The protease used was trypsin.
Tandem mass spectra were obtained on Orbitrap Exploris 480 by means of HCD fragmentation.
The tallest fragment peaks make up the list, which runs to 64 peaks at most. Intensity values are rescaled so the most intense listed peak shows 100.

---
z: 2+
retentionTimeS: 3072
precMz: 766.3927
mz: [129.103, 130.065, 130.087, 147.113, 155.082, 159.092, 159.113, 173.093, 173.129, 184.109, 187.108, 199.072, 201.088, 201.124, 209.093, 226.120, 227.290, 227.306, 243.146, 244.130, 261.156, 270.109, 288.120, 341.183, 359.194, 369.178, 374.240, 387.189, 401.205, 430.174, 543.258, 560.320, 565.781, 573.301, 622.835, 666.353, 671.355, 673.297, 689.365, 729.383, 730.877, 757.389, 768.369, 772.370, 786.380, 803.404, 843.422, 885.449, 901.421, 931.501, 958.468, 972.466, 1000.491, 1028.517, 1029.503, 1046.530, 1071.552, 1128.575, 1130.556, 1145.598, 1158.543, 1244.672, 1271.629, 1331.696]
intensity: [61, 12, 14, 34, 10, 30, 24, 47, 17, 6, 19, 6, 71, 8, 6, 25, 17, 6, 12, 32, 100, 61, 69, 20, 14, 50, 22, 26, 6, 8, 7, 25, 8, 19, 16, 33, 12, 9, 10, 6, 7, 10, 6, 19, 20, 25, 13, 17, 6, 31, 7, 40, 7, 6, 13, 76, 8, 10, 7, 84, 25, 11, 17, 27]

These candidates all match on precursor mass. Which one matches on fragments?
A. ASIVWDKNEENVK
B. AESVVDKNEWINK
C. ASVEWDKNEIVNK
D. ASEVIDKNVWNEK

B, namely AESVVDKNEWINK.

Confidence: 0.99
Interpreted peaks: 261.156 -> y2 | 1145.598 -> y9 | 1046.530 -> y8 | 201.088 -> b2 | 288.120 -> b3 | 270.109 -> b3-H2O | 129.103 -> y1-H2O | 369.178 -> b4-H2O | 173.093 -> a2 | 972.466 -> b9 | 147.113 -> y1 | 666.353 -> y11 2+ | 244.130 -> y2-NH3 | 931.501 -> y7 | 159.092 -> immonium W | 1331.696 -> y11 | 387.189 -> b4 | 560.320 -> y4 | 803.404 -> y6 | 1158.543 -> b10 | 159.113 -> internal SV-CO | 374.240 -> y3 | 786.380 -> y6-NH3 | 573.301 -> y9 2+ | 187.108 -> internal SV | 1271.629 -> b11 | 622.835 -> y10 2+ | 130.087 -> y1-NH3 | 359.194 -> a4 | 843.422 -> b8 | 1029.503 -> y8-NH3 | 671.355 -> y5-H2O | 243.146 -> y2-H2O | 1244.672 -> y10 | 689.365 -> y5 | 757.389 -> p-H2O 2+ | 1128.575 -> y9-NH3 | 430.174 -> internal NEW | 543.258 -> internal NEWI | 730.877 -> y12 2+ | 1130.556 -> a10 | 729.383 -> b7 | 1028.517 -> y8-H2O | 401.205 -> internal SVVD